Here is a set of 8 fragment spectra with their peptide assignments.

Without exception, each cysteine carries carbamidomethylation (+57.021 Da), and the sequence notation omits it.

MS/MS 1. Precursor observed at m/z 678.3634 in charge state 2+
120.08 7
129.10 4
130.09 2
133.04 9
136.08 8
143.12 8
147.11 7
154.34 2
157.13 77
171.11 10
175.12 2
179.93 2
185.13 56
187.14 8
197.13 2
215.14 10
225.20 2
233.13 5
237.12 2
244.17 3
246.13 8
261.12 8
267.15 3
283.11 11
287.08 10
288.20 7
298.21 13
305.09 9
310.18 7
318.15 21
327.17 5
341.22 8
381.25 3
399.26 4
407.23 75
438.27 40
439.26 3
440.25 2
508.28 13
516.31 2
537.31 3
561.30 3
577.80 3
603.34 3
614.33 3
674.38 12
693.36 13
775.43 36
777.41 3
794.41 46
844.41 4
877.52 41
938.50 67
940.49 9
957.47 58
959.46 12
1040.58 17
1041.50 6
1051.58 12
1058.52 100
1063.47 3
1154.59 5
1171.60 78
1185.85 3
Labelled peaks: y1 at 147.11, y2 at 310.18, y3 at 407.23, y4 at 508.28, y6 at 693.36, y7 at 794.41, y8 at 957.47, y9 at 1058.52, y10 at 1171.60, b2 at 185.13, b3 at 298.21, b4 at 399.26, b7 at 777.41, y1-H2O at 129.10, y1-NH3 at 130.09, y5-H2O at 561.30, y9-NH3 at 1041.50, b4-H2O at 381.25, a2 at 157.13, internal LT-CO at 187.14, internal LT-H2O at 197.13, internal LT at 215.14, internal PY-CO at 233.13, internal PY at 261.12, Imm-Y at 136.08
Putative peptide: AILTYTNATPYK
Confidence: very high
Not ruled out: none in contention
Modifications: none
Bonds covered: 10 of 11
Residues whose order the peaks leave open: A1-I2

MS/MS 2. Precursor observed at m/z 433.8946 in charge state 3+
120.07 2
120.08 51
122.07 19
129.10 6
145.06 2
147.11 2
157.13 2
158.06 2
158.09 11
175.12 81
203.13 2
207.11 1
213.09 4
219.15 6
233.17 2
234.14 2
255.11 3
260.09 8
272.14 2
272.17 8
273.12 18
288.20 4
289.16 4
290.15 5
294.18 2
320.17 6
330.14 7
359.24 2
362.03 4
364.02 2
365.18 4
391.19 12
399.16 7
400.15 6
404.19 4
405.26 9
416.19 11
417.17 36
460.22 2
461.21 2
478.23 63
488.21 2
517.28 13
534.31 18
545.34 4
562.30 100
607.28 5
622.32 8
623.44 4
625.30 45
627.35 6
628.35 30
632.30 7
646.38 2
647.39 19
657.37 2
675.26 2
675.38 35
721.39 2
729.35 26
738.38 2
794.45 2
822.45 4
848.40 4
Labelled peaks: y1 at 175.12, y2 at 290.15, y3 at 391.19, y4 at 478.23, y5 at 625.30, y6 at 738.38, b2 at 320.17, b4 at 562.30, b5 at 675.38, b6 at 822.45, y1-NH3 at 158.09, y2-H2O at 272.14, y2-NH3 at 273.12, y4-H2O at 460.22, y5-H2O at 607.28, b5-H2O at 657.37, a3 at 405.26, a4 at 534.31, a5 at 647.39, a6 at 794.45, Imm-F at 120.08
Putative peptide: RYIEIFSTDR
Confidence: very high
Not ruled out: none in contention
Modifications: none
Bonds covered: 7 of 9
Residues whose order the peaks leave open: R1-Y2, I3-E4

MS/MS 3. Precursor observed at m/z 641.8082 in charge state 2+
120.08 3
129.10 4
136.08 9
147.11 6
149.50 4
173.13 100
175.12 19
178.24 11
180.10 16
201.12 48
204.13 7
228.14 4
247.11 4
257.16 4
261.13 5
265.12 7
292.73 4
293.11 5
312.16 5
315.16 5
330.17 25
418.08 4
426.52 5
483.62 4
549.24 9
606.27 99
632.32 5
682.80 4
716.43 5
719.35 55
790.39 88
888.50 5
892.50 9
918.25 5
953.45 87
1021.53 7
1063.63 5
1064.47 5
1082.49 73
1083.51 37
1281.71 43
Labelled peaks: y1 at 175.12, y4 at 549.24, y5 at 606.27, y6 at 719.35, y7 at 790.39, y8 at 953.45, y9 at 1082.49, b2 at 201.12, b3 at 330.17, b3-H2O at 312.16, a2 at 173.13, internal EY-CO at 265.12, internal EY at 293.11, Imm-Y at 136.08
Putative peptide: SIEYALGMQDR
Confidence: very high
Not ruled out: none in contention
Modifications: none
Bonds covered: 7 of 10
Residues whose order the peaks leave open: S1-I2, M8-D10

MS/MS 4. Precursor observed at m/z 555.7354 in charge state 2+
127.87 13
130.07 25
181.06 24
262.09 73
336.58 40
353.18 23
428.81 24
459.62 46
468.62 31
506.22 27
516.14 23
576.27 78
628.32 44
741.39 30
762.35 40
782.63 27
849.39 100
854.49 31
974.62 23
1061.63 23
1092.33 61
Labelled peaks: y6 at 576.27, y7 at 762.35, y8 at 849.39, b2 at 262.09
Putative peptide: NM[Oxidation]SWGSEGAR
Confidence: high
Not ruled out: none in contention
Modifications: oxidation on M2
Bonds covered: 3 of 9
Residues whose order the peaks leave open: N1-M2, G5-R10

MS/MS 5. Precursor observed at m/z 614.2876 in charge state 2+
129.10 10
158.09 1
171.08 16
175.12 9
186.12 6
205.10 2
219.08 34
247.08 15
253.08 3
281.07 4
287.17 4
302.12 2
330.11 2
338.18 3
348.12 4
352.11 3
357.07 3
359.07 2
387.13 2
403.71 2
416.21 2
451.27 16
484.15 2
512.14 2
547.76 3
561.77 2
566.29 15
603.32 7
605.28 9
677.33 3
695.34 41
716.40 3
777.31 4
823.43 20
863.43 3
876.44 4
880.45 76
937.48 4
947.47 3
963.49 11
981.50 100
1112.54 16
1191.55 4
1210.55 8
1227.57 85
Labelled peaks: y1 at 175.12, y2 at 338.18, y3 at 451.27, y4 at 566.29, y5 at 695.34, y6 at 823.43, y7 at 880.45, y8 at 981.50, y9 at 1112.54, b2 at 247.08, b3 at 348.12, b7 at 777.31, y1-NH3 at 158.09, y5-H2O at 677.33, y6-NH3^2+ at 403.71, y7-NH3 at 863.43, y8-H2O at 963.49, y9-H2O^2+ at 547.76, b3-H2O at 330.11, b4-H2O at 387.13, a2 at 219.08, prec-H2O^2+ at 605.28, prec at 1227.57, internal GK at 186.12, internal TGK at 287.17, internal TGKE at 416.21
Putative peptide: DMTGKEDLYR
Confidence: very high
Not ruled out: none in contention
Modifications: none
Bonds covered: 9 of 9
Residues whose order the peaks leave open: none

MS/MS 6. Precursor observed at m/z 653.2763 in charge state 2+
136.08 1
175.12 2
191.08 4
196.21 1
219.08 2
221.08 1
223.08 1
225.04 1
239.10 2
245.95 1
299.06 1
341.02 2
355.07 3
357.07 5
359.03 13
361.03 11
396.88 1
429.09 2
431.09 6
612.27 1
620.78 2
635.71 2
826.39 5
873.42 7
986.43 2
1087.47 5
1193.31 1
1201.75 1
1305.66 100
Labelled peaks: y7 at 826.39, y8 at 986.43, y9 at 1087.47, b2 at 219.08, a2 at 191.08, Imm-Y at 136.08
Putative peptide: M[Oxidation]ATCSSDQYVK
Confidence: high
Not ruled out: none in contention
Modifications: oxidation on M1
Bonds covered: 3 of 10
Residues whose order the peaks leave open: M1-A2, S5-K11

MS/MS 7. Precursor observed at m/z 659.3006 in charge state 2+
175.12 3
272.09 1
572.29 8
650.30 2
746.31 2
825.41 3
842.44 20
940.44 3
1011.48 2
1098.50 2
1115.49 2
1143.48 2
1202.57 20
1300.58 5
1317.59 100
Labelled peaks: y1 at 175.12, y5 at 572.29, y7 at 842.44, y11 at 1202.57, b7 at 746.31, b11 at 1143.48, y7-NH3 at 825.41, y8-NH3 at 940.44, y9-NH3 at 1011.48, y10-NH3 at 1098.50, b3-H2O at 272.09, a11 at 1115.49, prec-H2O^2+ at 650.30, prec at 1317.59
Putative peptide: DSSADNRPGGWR
Confidence: high
Not ruled out: none in contention
Modifications: none
Bonds covered: 4 of 11
Residues whose order the peaks leave open: S2-D5, N6-R7, P8-W11

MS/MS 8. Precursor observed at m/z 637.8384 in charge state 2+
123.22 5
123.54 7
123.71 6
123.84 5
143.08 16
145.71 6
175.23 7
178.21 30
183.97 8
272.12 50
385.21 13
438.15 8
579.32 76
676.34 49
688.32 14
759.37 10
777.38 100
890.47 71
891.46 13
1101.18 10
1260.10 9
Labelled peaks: y7 at 676.34, y8 at 777.38, y9 at 890.47, b2 at 143.08, b3 at 272.12, b4 at 385.21, y8-H2O at 759.37
Putative peptide: AAEIITGQAASSR
Confidence: high
Not ruled out: none in contention
Modifications: none
Bonds covered: 5 of 12
Residues whose order the peaks leave open: G7-R13

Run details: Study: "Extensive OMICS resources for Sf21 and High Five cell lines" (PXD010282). Species in the dataset: Spodoptera frugiperda and Trichoplusia ni. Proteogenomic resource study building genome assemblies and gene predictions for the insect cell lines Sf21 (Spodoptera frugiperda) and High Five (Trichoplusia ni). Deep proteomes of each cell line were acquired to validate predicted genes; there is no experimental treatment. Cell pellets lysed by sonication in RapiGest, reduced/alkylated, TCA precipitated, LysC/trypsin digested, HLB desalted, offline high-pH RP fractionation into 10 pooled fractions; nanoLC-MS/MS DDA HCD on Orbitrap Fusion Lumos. Protease for the digest: trypsin. Note that fragments of known charge are reported as if singly charged.